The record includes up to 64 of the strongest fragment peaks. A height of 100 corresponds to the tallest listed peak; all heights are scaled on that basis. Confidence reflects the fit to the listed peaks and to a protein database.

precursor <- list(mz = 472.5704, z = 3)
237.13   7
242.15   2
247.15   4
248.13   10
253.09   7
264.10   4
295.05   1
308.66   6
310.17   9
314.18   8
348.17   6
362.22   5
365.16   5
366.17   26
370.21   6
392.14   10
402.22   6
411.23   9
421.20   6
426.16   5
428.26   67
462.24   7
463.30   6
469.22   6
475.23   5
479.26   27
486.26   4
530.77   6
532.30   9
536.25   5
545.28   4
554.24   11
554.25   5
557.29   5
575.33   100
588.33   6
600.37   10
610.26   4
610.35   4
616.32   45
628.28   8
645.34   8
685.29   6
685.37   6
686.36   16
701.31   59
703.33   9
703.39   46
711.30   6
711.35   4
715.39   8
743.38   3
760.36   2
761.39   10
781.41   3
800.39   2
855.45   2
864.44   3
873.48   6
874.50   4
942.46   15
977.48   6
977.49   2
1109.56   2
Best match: N(deam)HLLHVFDEYK (highly likely)
Elemental formula: C66H94N16O19
Calculated monoisotopic mass: 1414.6881 Da
Precursor error: +0.9 ppm
Source protein: Annexin A4 (ANXA4, P09525)
Taxon: Homo sapiens
Order not fixed by the main ion series: N1-H2, Y10-K11
Peak assignments:
- 253.09: b_2
- 308.66: b_5++
- 310.17: y_2
- 348.17: b_3-H2O
- 366.17: b_3
- 392.14: int. FDE
- 421.20: y_3-H2O
- 462.24: b_4-NH3
- 463.30: int. LLHV
- 469.22: y_7++
- 479.26: b_4
- 554.25: y_4
- 616.32: b_5
- 701.31: y_5
- 715.39: b_6
- 800.39: y_6
- 977.49: b_8

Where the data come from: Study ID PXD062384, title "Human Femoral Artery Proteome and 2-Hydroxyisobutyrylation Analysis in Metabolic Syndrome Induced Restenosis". The sample derives from Homo sapiens. Digestion of the proteins employed trypsin. Tandem mass spectra were obtained on timsTOF Pro. Peaks come from MaxQuant's processed lists, in which most multiply charged fragments are given as 1+.